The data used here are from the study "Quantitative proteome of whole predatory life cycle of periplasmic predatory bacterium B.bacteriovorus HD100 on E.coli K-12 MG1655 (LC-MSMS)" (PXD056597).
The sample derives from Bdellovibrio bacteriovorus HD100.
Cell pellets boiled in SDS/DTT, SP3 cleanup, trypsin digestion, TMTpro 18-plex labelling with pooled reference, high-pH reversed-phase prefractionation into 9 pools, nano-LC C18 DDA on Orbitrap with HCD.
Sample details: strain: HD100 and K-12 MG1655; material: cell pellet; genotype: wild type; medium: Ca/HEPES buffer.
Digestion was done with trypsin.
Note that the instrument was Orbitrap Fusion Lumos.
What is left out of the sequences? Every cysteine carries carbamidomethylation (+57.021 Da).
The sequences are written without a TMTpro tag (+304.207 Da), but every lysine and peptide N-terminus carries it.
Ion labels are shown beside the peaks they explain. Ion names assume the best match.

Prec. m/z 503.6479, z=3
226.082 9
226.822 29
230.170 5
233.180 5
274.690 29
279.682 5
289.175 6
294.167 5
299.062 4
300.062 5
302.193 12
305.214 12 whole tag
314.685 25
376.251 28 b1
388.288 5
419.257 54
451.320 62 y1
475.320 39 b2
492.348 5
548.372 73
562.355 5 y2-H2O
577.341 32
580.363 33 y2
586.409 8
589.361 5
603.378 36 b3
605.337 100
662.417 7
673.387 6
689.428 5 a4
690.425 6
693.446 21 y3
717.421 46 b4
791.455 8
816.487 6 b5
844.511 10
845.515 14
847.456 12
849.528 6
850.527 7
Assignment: AVQNVLEK (0.99)
Elemental formula: C55[13C]14H119N13[15N]4O19
Explained intensity: 37%
Bonds covered: 7 of 7